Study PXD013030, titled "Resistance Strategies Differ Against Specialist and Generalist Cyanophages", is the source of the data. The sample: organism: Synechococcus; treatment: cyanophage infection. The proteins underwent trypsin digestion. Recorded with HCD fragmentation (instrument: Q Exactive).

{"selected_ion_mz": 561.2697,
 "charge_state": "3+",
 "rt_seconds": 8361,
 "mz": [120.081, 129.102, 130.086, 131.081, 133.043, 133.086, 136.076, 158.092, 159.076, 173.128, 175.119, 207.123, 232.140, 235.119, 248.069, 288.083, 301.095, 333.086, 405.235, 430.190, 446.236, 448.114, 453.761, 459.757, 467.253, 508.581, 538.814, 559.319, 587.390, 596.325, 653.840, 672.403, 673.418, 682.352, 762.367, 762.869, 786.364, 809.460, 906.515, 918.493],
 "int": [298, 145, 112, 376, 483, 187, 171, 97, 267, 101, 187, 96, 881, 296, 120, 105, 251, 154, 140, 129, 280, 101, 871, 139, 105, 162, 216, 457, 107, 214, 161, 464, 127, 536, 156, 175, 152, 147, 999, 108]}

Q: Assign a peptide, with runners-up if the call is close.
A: ASC[Carbamidomethyl]GDDGLPHLIVDGR
Est. probability: 99%

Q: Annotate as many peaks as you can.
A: {"175.12": "y1 +R", "232.14": "y2 +G", "446.24": "y4 +VD", "559.32": "y5 +I", "672.40": "y6 +L", "809.46": "y7 +H", "405.24": "y7++", "906.52": "y8 +P", "453.76": "y8++", "538.81": "y10++ +GL", "596.33": "y11++ +D", "653.84": "y12++ +D", "682.35": "y13++ +G", "762.37": "y14++ +C[Carbamidomethyl]", "508.58": "y14+++", "159.08": "b2 +AS", "158.09": "y1-NH3", "301.10": "b3-H2O", "131.08": "a2", "207.12": "int. PH-CO", "235.12": "int. PH", "248.07": "int. SC[Carbamidomethyl]", "288.08": "int. GDD", "333.09": "int. C[Carbamidomethyl]GD", "448.11": "int. C[Carbamidomethyl]GDD", "133.04": "imm. C(cam)", "762.87": "y14++ M+1"}